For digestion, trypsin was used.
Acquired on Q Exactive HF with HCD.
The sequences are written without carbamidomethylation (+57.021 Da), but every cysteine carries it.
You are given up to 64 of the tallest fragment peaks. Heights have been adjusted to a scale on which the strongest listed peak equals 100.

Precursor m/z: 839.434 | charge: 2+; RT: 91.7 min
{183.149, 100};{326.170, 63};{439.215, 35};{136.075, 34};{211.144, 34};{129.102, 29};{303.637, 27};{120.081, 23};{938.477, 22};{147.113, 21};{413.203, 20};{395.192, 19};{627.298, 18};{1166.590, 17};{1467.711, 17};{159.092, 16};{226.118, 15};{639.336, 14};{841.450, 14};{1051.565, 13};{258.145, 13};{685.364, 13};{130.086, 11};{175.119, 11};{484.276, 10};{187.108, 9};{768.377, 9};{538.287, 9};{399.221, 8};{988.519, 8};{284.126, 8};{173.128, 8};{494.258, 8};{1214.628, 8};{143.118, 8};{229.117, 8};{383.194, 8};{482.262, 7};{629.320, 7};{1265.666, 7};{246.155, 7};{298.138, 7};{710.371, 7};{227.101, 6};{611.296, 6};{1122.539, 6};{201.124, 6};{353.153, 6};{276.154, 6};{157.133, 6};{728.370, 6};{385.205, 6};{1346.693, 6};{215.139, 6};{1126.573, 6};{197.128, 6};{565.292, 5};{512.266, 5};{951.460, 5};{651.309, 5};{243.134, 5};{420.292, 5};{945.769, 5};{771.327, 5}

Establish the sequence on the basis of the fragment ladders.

Neutral precursor mass: 1676.853 Da, from m/z 839.434 at charge 2+.

y series from the C-terminal end, starting value H2O + H+ (19.018):
y1 147.113: +128.095 = K
y2 276.154: +129.041 = E
y3 439.215: +163.061 = Y
y4 538.287: +99.072 = V
y5 639.336: +101.049 = T
y6 768.377: +129.041 = E
y8 938.477: +170.100 = perhaps A + V, or G + L/I (order unknown)
y9 1051.565: +113.088 = L/I
y10 1166.590: +115.025 = D
y11 1265.666: +99.076 = V
y13 1467.711: +202.045 = perhaps D + S (order unknown)
MH+ - last y ion: 210.15 = perhaps L/I + P (order unknown)

From the N-terminus, the b series, with one proton (1.007) as its origin:
b2 211.144: +210.137 = perhaps L/I + P (order unknown)
b3 326.170: +115.026 = D
b4 413.203: +87.033 = S
b5 512.266: +99.063 = V
b6 627.298: +115.032 = D

The steps fix [210.137 Da]DSVDL[170.100 Da]ETVYEK, where a mass stands for residues that they leave open. L is written for L/I.

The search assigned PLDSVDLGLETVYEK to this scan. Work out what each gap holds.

PL weighs 210.137, for the gap of 210.137.
GL weighs 170.106, for the gap of 170.100.
Its calculated mass is 1676.851 Da, and the precursor gives 1676.853.

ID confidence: almost certain, 99%
What each peak is: {"y1-H2O+": 129.102, "y1-NH3+": 130.086, "immonium Y": 136.075, "y1+": 147.113, "internal TV-CO": 173.128, "a2+": 183.149, "internal SV": 187.108, "internal TV": 201.124, "b2+": 211.144, "internal LE-CO": 215.139, "internal LD": 229.117, "internal LE": 243.134, "y2-H2O+": 258.145, "y2+": 276.154, "b3+": 326.170, "a4+": 385.205, "b4-H2O+": 395.192, "internal DLGL": 399.221, "b4+": 413.203, "y3+": 439.215, "a5+": 484.276, "b5-H2O+": 494.258, "b5+": 512.266, "y4+": 538.287, "b6+": 627.298, "y5+": 639.336, "y6+": 768.377, "y8+": 938.477, "y9+": 1051.565, "y10+": 1166.590, "y11+": 1265.666, "y13+": 1467.711}